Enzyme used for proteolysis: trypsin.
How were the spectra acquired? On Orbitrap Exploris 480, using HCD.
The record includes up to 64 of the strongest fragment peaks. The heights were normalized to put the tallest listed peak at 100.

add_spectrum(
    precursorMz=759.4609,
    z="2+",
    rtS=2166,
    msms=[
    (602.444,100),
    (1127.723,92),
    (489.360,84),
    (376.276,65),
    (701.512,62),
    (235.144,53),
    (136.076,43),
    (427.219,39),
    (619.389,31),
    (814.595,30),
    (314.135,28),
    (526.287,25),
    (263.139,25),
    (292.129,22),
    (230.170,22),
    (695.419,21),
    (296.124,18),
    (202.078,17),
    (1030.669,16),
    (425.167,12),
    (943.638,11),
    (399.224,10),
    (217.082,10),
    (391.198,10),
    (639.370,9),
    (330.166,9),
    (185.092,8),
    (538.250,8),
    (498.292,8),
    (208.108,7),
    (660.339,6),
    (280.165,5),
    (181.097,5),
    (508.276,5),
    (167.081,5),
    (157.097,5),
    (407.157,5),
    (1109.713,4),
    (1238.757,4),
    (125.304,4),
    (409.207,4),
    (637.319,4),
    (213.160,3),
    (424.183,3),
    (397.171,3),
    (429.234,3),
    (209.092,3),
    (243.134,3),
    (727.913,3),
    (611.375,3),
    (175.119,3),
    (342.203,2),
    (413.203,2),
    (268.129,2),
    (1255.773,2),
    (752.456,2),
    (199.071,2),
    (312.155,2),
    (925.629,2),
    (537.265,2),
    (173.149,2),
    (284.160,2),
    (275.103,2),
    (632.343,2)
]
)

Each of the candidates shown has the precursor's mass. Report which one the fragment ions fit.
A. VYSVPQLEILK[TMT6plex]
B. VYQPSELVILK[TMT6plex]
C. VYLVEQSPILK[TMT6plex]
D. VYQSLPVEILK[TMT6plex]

B
Tally of matched b and y ions: 5 for A, 11 for B, 5 for C and 7 for D.

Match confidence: confident
Peaks accounted for:
* 136.08 = immonium Y
* 157.10 = int. PS-CO
* 167.08 = int. PS-H2O
* 185.09 = int. PS
* 199.07 = int. SE-H2O
* 213.16 = int. LV
* 217.08 = int. SE
* 230.17 = cleaved tag
* 235.14 = a2
* 243.13 = int. EL
* 263.14 = b2
* 292.13 = int. YQ
* 296.12 = int. PSE-H2O
* 312.16 = int. SEL-H2O
* 314.14 = int. PSE
* 330.17 = int. SEL
* 342.20 = int. ELV
* 376.28 = y1
* 391.20 = b3
* 427.22 = int. PSEL
* 429.23 = int. SELV
* 489.36 = y2
* 526.29 = int. PSELV
* 602.44 = y3
* 619.39 = y9-H2O(2+)
* 639.37 = int. PSELVI
* 701.51 = y4
* 814.60 = y5
* 925.63 = y6-H2O
* 943.64 = y6
* 1030.67 = y7
* 1109.71 = y8-H2O
* 1127.72 = y8
* 1238.76 = y9-NH3
* 1255.77 = y9